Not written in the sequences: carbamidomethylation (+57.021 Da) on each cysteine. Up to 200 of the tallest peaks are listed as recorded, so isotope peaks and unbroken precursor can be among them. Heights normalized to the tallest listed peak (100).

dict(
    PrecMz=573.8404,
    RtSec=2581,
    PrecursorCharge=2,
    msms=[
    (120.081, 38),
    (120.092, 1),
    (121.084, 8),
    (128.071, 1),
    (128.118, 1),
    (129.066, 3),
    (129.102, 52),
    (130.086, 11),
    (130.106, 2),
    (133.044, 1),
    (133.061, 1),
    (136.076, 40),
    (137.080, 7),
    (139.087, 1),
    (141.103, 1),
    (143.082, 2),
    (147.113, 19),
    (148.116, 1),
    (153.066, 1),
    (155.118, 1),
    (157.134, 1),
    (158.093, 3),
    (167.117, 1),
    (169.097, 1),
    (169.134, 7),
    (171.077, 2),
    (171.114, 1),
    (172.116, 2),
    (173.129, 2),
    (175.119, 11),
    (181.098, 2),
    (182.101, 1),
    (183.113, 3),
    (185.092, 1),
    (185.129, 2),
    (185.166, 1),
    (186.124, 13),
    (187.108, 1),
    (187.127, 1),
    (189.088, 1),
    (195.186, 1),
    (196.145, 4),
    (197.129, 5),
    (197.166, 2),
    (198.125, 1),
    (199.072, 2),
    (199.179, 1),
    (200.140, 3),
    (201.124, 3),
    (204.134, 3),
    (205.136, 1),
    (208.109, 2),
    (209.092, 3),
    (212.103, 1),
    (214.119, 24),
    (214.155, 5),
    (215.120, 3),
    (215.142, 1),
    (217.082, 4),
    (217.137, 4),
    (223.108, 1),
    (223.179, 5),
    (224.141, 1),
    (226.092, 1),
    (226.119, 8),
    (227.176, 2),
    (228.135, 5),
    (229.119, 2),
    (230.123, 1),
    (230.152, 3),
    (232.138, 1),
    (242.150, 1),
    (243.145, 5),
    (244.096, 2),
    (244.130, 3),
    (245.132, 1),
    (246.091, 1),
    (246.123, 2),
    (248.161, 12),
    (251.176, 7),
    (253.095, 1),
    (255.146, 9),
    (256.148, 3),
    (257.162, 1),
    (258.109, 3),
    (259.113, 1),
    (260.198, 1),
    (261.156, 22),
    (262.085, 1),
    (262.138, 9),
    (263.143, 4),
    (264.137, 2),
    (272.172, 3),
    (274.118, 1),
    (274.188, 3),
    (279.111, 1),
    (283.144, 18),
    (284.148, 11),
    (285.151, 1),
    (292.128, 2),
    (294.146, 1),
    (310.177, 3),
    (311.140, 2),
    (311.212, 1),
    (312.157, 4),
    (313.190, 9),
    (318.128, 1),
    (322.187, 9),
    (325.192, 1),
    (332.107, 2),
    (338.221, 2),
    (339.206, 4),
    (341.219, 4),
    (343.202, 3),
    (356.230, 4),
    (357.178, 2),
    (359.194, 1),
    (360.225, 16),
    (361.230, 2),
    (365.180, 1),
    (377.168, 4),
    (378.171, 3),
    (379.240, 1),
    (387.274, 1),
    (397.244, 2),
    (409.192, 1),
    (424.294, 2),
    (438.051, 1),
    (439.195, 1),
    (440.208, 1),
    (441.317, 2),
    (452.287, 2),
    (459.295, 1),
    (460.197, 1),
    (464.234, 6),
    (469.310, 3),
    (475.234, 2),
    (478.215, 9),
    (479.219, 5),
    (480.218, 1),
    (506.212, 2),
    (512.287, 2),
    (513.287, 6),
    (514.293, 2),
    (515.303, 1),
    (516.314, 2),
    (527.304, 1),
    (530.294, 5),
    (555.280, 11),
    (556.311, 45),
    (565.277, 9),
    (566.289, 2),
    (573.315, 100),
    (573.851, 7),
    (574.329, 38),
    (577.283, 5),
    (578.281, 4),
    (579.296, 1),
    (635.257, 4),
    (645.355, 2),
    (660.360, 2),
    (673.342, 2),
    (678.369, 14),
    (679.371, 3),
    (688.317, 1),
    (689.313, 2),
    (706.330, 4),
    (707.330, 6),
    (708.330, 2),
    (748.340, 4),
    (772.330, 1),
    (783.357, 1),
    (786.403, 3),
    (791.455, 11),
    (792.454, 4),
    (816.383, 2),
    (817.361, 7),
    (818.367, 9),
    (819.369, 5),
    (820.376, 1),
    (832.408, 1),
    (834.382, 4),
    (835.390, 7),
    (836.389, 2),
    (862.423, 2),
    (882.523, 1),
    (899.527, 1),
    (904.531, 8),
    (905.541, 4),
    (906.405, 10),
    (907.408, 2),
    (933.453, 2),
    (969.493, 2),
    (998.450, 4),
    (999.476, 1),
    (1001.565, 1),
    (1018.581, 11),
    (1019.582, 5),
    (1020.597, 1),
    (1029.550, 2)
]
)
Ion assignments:
y1+ +K 147.113
y2+ +T 248.161
y4+ +SE 464.234
y5+ +T 565.277
y5++ 283.144
y6+ +L 678.369
y7+ +I 791.455
y8+ +L 904.531
y9+ +N 1018.581
b2+ +KN 243.145
b3+ +L 356.230
b4+ +I 469.310
b8+ 899.527
y1-H2O+ 129.102
y1-NH3+ 130.086
y2-H2O+ 230.152
y3-H2O+ 359.194
y6-H2O+ 660.360
y9-NH3+ 1001.565
b2-NH3+ 226.119
b3-H2O+ 338.221
b3-NH3+ 339.206
b4-NH3+ 452.287
a4+ 441.317
TSE internal 318.128
NLI internal 341.219
y1-H2O+ isotope 130.106
y1+ isotope 148.116
y6+ isotope 679.371
y7+ isotope 792.454
y8+ isotope 905.541
y9+ isotope 1019.582
Top candidate: KNLILTSETK
ID confidence: 99%
Modifications: none
Chemical formula: C50H91N13O17
Monoisotopic mass: 1145.6656 Da
Explained intensity: 23%
Backbone bonds with an ion: 8 of 9
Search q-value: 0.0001
Source protein: Succinate--CoA ligase [ADP/GDP-forming] subunit alpha, mitochondrial (101739881, A0A8R2HNR7)
Residues: 33-42
Protein's organism: Bombyx mori
Neutral mass: 1145.666 Da
Order not shown by the fragments: S7-E8
Further peaks fit a co-eluting peptide: FYQEVTDDK (2+), giving y2+ 262.138, b2+ 311.140, y3+ 377.168, b3+ 439.195, y4+ 478.215, y5+ 577.283, y6+ 706.330, y7+ 834.382

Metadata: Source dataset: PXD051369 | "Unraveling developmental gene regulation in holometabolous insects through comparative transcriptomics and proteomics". Sample: Bombyx mori. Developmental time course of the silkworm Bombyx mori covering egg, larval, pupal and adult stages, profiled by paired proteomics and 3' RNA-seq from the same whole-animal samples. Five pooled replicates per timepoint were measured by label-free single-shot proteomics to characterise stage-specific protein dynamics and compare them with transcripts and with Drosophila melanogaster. The sample: material: whole animal; time: egg, freshly laid (white); stage: egg. enzyme=trypsin. The mass spectrometer used was Orbitrap Exploris 480, with HCD as the fragmentation method.